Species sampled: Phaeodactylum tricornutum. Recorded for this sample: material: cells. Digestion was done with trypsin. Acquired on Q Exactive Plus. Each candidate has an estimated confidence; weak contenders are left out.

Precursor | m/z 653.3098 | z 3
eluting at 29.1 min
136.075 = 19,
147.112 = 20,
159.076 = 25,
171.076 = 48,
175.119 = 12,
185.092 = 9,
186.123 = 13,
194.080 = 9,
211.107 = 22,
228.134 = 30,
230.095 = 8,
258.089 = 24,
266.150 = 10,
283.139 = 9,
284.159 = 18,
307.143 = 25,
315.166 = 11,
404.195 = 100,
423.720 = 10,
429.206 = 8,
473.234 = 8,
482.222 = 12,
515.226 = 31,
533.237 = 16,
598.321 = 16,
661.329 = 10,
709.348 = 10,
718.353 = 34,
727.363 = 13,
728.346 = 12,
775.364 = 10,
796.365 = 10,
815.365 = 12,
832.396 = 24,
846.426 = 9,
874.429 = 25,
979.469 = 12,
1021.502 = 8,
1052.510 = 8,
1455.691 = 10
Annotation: y1 = 147.112; y2 = 307.143; y3 = 404.195; y4 = 533.237; y5 = 661.329; y6 = 718.353; y12 = 1455.691; y12²⁺ = 728.346; b2 = 228.134; b3 = 315.166; y4-H2O = 515.226; b2-NH3 = 211.107; b7-NH3 = 815.365; internal GK = 186.123; internal PC(cam)-CO = 230.095; internal PC(cam) = 258.089; internal NGKE = 429.206
Top candidate: VQSM(cam)LSEFFNGKEPC(cam)K (85%)
Share of listed intensity explained: 54%
Backbone bonds with an ion: 9 of 15
Protein: Protein heat shock protein Hsp70 (HSP70A, B7FQ84)
Position in protein: 347-362
Organism: Phaeodactylum tricornutum
Neutral mass: 1956.908 Da
Order not shown by the fragments: V1-Q2, L5-N10